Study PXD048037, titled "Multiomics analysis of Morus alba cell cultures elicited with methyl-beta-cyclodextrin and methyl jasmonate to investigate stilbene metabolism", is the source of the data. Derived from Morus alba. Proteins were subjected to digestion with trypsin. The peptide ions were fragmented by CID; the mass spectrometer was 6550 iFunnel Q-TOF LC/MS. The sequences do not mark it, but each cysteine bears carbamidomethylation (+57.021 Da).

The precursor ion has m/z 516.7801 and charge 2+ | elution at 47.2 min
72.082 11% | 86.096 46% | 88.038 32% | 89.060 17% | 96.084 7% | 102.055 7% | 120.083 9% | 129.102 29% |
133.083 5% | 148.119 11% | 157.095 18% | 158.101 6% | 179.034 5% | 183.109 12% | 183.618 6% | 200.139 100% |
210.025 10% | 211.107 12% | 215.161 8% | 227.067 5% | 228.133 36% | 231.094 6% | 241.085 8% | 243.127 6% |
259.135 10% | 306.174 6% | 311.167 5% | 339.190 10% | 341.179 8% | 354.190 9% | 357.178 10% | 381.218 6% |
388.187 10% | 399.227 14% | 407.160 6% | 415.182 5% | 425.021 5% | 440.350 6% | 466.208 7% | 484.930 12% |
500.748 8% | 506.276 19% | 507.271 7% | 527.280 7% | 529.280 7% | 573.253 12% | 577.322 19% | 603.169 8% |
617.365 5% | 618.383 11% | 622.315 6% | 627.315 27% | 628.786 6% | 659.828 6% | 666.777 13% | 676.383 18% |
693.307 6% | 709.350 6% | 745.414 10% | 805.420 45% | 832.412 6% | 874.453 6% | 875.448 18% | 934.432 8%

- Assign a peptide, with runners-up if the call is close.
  {"NIEVAVMTR": "strong"}

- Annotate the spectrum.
  200.139 -> a2 | 86.096 -> imm L/I | 805.420 -> y7 | 228.133 -> b2 | 506.276 -> y4 | 577.322 -> y5 | 676.383 -> y6 | 399.227 -> EVAV internal | 211.107 -> b2-NH3 | 72.082 -> imm V | 357.178 -> b3 | 527.280 -> b5 | 102.055 -> imm E